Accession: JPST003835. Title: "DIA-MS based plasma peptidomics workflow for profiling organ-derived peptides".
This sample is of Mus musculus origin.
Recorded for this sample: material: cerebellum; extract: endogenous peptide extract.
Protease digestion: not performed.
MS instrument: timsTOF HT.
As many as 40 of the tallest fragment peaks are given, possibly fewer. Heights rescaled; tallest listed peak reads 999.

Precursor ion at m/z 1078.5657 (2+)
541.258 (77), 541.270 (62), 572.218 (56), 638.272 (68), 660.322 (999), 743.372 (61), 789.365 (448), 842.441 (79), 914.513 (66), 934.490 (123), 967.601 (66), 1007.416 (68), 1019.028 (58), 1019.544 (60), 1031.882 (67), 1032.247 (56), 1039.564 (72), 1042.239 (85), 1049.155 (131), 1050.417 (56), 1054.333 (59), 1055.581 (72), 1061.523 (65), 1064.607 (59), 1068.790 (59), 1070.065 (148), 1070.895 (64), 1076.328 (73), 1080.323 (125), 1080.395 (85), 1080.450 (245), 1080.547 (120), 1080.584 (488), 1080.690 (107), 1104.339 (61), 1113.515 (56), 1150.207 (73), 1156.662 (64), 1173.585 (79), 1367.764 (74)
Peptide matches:
  MVIDNGIVKALNVEPDGTGLT [fairly high]
Formula: C93H158N24O32S | Calculated monoisotopic mass: 2155.1195 Da | Matched intensity: 39% | Bond coverage: 5 of 20 | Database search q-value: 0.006 | Residues the ladder does not order: M1-I7, K9-V13, P15-L20
Identified fragments:
541.258 77 int(PDGTGL)
541.270 62 n/a
572.218 56 n/a
638.272 68 n/a
660.322 999 y7
743.372 61 b7
789.365 448 y8
842.441 79 b8
914.513 66 n/a
934.490 123 n/a
967.601 66 n/a
1007.416 68 n/a
1019.028 58 b20^2
1019.544 60 n/a
1031.882 67 n/a
1032.247 56 n/a
1039.564 72 n/a
1042.239 85 n/a
1049.155 131 n/a
1050.417 56 n/a
1054.333 59 n/a
1055.581 72 n/a
1061.523 65 n/a
1064.607 59 n/a
1068.790 59 n/a
1070.065 148 p-NH3^2
1070.895 64 n/a
1076.328 73 n/a
1080.323 125 n/a
1080.395 85 n/a
1080.450 245 n/a
1080.547 120 n/a
1080.584 488 n/a
1080.690 107 n/a
1104.339 61 n/a
1113.515 56 n/a
1150.207 73 n/a
1156.662 64 n/a
1173.585 79 n/a
1367.764 74 b13